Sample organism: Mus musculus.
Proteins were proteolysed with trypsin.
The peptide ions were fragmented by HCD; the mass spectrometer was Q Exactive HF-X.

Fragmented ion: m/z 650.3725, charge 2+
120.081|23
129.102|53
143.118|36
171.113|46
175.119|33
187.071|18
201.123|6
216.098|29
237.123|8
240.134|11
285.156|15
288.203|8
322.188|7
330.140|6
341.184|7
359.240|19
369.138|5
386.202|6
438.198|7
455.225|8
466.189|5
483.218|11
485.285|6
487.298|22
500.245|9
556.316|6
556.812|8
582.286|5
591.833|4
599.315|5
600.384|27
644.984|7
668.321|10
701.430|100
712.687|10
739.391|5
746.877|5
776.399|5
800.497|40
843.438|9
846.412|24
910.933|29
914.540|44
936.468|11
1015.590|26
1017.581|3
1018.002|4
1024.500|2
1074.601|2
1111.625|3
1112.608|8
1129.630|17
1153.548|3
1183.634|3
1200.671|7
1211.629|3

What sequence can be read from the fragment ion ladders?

Taking the precursor at m/z 650.3725 with its charge of 2+, we get a neutral mass of 1298.730 Da.

y ions read from the C-terminal end; the starting point is water plus a proton (19.018):
y1 175.119: +156.101 = R
y2 288.203: +113.084 = L/I
y3 359.240: +71.037 = A
y4 487.298: +128.058 = Q
y5 600.384: +113.086 = L/I
y6 701.430: +101.046 = T
y7 800.497: +99.067 = V
y8 914.540: +114.043 = N
y9 1015.590: +101.050 = T
y10 1129.630: +114.040 = N
y11 1200.671: +71.041 = A
Step from the last y ion to MH+: 99.07 = V

Starting from a proton (1.007), the b series reads from the N-terminus:
b2 171.113: +170.106 = tentatively A + V, or G + L/I, order unknown
b3 285.156: +114.043 = N
b4 386.202: +101.046 = T
b5 500.245: +114.043 = N
b6 599.315: +99.070 = V

So the match is VANTNVTLQALR, and its mass works out to 1298.731 Da. Caveat: nothing in these steps tells L from I.

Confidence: very high, 99%
Assigned peaks: 701.430 is y6, 171.113 is b2, 914.540 is y8, 800.497 is y7, 143.118 is a2, 175.119 is y1, 216.098 is int NT, 600.384 is y5, 1015.590 is y9, 487.298 is y4, 359.240 is y3, 1129.630 is y10, 285.156 is b3, 483.218 is b5-NH3, 500.245 is b5, 1112.608 is y10-NH3, 288.203 is y2, 556.812 is y10-NH3++, 1200.671 is y11, 201.123 is int VT, 386.202 is b4, 556.316 is y10-H2O++, 330.140 is int NTN, 582.286 is b6-NH3, 599.315 is b6, 591.833 is y11-H2O++, 1183.634 is y11-NH3, 1111.625 is y10-H2O